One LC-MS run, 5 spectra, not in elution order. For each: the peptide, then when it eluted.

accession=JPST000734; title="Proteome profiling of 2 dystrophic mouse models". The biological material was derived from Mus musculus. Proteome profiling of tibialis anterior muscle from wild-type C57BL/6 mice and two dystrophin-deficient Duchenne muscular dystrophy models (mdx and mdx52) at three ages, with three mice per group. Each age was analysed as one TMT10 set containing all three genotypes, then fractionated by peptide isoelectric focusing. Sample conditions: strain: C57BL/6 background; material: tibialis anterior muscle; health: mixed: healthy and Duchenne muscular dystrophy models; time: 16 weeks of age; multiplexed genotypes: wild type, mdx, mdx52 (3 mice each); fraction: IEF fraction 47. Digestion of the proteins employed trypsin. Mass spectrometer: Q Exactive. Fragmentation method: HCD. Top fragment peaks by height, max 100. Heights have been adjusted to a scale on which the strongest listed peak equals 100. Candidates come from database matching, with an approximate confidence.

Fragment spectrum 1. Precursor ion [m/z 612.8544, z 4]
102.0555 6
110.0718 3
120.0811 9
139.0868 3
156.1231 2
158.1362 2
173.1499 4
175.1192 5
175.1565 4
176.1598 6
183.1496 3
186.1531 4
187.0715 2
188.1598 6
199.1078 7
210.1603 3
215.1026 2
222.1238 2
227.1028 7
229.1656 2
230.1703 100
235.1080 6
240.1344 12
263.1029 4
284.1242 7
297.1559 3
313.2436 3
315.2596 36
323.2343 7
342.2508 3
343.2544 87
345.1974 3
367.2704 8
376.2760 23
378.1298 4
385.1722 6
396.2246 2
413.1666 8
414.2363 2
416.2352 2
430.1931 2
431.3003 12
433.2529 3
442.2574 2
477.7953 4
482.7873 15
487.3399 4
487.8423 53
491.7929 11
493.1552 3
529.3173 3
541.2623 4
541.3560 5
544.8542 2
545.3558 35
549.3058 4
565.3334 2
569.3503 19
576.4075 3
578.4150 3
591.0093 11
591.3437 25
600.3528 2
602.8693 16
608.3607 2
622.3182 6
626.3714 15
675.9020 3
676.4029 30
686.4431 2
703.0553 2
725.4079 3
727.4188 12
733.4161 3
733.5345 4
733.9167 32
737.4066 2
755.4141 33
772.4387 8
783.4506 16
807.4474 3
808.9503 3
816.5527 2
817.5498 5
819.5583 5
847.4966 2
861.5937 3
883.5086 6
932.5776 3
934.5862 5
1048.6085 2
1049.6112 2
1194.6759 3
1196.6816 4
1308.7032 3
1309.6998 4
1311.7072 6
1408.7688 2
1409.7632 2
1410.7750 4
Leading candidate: IPEGEK(tmt)VDFDDIQK(tmt)K(tmt) (prob. 99%)
Peak identities:
immonium E 102.0555
immonium F 120.0811
a2 183.1496
cleaved tag 230.1703
internal PEG 284.1242
y2²⁺ 367.2704
y1 376.2760
internal DFD 378.1298
internal PEGE 413.1666
y3²⁺ 431.3003
b6-H2O²⁺ 433.2529
b6²⁺ 442.2574
b7-H2O²⁺ 482.7873
y4²⁺ 487.8423
b7²⁺ 491.7929
internal DFDD 493.1552
y5²⁺ 545.3558
b8²⁺ 549.3058
y6²⁺ 602.8693
y7²⁺ 676.4029
y8-NH3²⁺ 725.4079
y2 733.5345
y8²⁺ 733.9167
y9²⁺ 783.4506
y3 861.5937
b6 883.5086
Eluted at 41.9 min

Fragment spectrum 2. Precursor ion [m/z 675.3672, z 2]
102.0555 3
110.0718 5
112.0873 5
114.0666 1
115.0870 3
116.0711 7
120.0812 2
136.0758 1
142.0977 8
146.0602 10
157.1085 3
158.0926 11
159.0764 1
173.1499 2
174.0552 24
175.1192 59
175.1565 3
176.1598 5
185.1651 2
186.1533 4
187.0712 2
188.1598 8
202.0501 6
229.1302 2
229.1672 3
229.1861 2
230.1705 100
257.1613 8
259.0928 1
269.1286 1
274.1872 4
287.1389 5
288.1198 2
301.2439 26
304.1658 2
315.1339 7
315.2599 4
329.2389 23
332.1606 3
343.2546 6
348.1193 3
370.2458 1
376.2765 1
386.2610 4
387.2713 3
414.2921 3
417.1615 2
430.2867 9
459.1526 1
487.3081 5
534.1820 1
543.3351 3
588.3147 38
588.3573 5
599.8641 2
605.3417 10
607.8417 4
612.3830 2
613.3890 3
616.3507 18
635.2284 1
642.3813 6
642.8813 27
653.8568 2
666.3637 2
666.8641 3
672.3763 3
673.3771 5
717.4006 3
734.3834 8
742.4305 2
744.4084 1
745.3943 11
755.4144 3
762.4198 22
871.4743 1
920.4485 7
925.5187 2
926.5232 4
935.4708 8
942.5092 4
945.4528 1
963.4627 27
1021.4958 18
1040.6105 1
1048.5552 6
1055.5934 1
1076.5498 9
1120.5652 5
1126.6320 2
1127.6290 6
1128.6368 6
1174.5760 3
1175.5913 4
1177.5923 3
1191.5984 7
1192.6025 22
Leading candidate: (tmt)-VTGEEW(diox)LVR (prob. 90%)
Peak identities:
immonium E 102.0555
immonium R-NH3 112.0873
y1-H2O 157.1085
y1-NH3 158.0926
internal TG 159.0764
y1 175.1192
internal GE 187.0712
cleaved tag 230.1705
y2-NH3 257.1613
internal EE 259.0928
y2 274.1872
internal TGE 288.1198
a1 301.2439
internal W(diox)L-CO 304.1658
b1 329.2389
internal W(diox)L 332.1606
internal EW(diox) 348.1193
y3-NH3 370.2458
y3 387.2713
internal TGEE 417.1615
b2 430.2867
b3 487.3081
internal GEEW(diox) 534.1820
y4-NH3 588.3147
a4 588.3573
y4 605.3417
b4 616.3507
precursor-H2O²⁺ 666.3637
precursor-H2O²⁺ iso1 666.8641
a5 717.4006
y5 734.3834
b5 745.3943
y7 920.4485
a6 935.4708
b6-H2O 945.4528
b6 963.4627
y8 1021.4958
a7 1048.5552
b7 1076.5498
Eluted at 43.2 min

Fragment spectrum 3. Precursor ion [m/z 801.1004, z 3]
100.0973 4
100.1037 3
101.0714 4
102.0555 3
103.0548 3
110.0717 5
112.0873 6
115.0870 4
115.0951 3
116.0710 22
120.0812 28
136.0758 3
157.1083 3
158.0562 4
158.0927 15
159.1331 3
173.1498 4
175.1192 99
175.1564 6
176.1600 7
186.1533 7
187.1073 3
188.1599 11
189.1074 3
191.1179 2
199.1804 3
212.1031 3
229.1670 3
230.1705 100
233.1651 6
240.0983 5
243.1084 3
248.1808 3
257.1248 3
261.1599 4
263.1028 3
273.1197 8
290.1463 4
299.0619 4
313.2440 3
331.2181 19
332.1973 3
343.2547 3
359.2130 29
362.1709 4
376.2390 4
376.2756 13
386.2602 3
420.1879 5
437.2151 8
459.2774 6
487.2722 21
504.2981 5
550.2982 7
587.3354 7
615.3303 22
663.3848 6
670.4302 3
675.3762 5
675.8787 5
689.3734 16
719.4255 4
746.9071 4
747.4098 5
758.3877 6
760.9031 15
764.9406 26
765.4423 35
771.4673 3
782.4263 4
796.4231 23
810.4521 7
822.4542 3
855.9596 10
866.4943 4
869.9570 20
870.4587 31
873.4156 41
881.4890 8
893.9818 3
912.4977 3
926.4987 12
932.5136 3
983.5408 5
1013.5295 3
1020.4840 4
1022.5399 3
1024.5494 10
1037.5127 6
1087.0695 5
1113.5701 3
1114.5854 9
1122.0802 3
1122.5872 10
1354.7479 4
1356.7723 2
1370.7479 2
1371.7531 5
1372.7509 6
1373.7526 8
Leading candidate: (tmt)-EQQE(me)DFK(tmt)E(me)AFLLFDR (prob. 90%)
Peak identities:
immonium Q 101.0714
immonium E 102.0555
immonium R-NH3 112.0873
immonium F 120.0812
y1-H2O 157.1083
y1-NH3 158.0927
y1 175.1192
cleaved tag 230.1705
internal FL-CO 233.1651
internal QQ 257.1248
internal FL 261.1599
internal DF 263.1028
y2-NH3 273.1197
y2 290.1463
a1 331.2181
y5²⁺ 332.1973
b1 359.2130
internal E(me)AF 362.1709
y3-NH3 420.1879
y3 437.2151
a2 459.2774
b2 487.2722
y4 550.2982
a3 587.3354
b3 615.3303
y5 663.3848
b7²⁺ 689.3734
internal FK(tmt)E(me)A 719.4255
b4 758.3877
b8²⁺ 760.9031
y10²⁺ 764.9406
y10²⁺ iso1 765.4423
b9²⁺ 796.4231
y6 810.4521
y11²⁺ 822.4542
b10²⁺ 869.9570
b10²⁺ iso1 870.4587
b5 873.4156
y7 881.4890
y12²⁺ 893.9818
b11²⁺ 926.4987
y14-NH3²⁺ 1013.5295
b6 1020.4840
y8 1024.5494
Eluted at 57.5 min

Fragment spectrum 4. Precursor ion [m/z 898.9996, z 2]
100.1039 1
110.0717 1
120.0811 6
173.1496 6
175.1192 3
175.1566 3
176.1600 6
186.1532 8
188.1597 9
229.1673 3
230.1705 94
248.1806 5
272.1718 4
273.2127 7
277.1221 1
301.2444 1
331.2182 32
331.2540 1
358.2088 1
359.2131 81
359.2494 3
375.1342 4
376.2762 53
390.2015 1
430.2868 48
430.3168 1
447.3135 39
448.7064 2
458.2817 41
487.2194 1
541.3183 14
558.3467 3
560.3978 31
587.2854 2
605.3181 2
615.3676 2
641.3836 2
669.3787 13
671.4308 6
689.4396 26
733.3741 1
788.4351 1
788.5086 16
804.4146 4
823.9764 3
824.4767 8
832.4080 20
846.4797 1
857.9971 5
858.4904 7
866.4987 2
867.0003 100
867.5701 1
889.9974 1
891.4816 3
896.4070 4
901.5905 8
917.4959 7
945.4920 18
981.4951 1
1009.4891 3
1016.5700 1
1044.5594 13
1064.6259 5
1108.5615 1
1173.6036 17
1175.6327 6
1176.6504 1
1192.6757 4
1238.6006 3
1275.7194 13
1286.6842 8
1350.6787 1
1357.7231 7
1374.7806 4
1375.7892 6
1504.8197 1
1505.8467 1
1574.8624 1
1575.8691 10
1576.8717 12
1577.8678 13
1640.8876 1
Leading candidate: (tmt)-EVM(ox)QM(diox)LVELAK(tmt) (prob. 90%)
Peak identities:
cleaved tag 230.1705
internal M(diox)L 277.1221
a1 331.2182
b1 359.2131
y1-NH3 359.2494
y1 376.2762
a2 430.2868
y2 447.3135
b2 458.2817
b3-CH4SO 541.3183
y3 560.3978
b3 605.3181
b4-CH4SO 669.3787
y4-H2O 671.4308
y4 689.4396
b4 733.3741
y5 788.5086
b5-CH4SO 832.4080
precursor-CH4SO²⁺ 867.0003
precursor-H2O²⁺ 889.9974
b5 896.4070
y6 901.5905
b6-CH4SO 945.4920
a6 981.4951
b6 1009.4891
b7-CH4SO 1044.5594
y7 1064.6259
b7 1108.5615
b8-CH4SO 1173.6036
y8 1192.6757
y9-CH4SO 1275.7194
b9-CH4SO 1286.6842
b9 1350.6787
b10-CH4SO 1357.7231
y10-CH4SO 1374.7806
y10-CH4SO iso1 1375.7892
Eluted at 51.3 min

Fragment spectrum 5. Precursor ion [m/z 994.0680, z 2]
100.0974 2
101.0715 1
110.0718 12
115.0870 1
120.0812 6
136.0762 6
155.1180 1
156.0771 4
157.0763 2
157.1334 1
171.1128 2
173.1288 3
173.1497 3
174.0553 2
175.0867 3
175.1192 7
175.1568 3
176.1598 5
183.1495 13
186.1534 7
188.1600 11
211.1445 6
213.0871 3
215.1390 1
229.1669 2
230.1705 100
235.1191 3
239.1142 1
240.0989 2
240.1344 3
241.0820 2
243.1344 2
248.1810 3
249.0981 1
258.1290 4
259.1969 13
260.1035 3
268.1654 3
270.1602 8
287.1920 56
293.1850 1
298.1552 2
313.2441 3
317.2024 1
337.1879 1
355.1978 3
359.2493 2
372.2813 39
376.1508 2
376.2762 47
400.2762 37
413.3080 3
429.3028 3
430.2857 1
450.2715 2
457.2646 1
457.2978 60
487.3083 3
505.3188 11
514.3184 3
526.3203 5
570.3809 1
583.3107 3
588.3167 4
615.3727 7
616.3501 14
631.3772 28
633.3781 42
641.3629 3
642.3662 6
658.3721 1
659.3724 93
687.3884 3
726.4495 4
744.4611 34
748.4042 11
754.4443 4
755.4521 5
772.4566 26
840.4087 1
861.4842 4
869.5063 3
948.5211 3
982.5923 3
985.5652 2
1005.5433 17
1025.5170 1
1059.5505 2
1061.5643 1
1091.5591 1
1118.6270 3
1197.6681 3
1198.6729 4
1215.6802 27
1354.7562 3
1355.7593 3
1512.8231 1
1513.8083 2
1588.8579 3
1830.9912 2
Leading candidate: (tmt)-GIGW(ox)IPIGSLDQEK(tmt) (prob. 90%)
Peak identities:
immonium Q 101.0715
internal IG 171.1128
internal IP-CO 183.1495
internal IP 211.1445
cleaved tag 230.1705
a1 259.1969
internal GW(ox) 260.1035
internal PIG 268.1654
b1 287.1920
internal PIGS 355.1978
y1-NH3 359.2493
a2 372.2813
y1 376.2762
b2 400.2762
a3 429.3028
b3 457.2978
y2-H2O 487.3083
y2 505.3188
internal PIGSLD 583.3107
y3-H2O 615.3727
y3-NH3 616.3501
a4 631.3772
y3 633.3781
b4-H2O 641.3629
b4 659.3724
a5 744.4611
y4 748.4042
b5-H2O 754.4443
b5 772.4566
y5 861.4842
b6 869.5063
y6 948.5211
b7 982.5923
y7 1005.5433
y8 1118.6270
y9-H2O 1197.6681
y9-H2O iso1 1198.6729
y9 1215.6802
b11 1354.7562
b11 iso1 1355.7593
y11-H2O 1512.8231
y11-NH3 1513.8083
Eluted at 56.0 min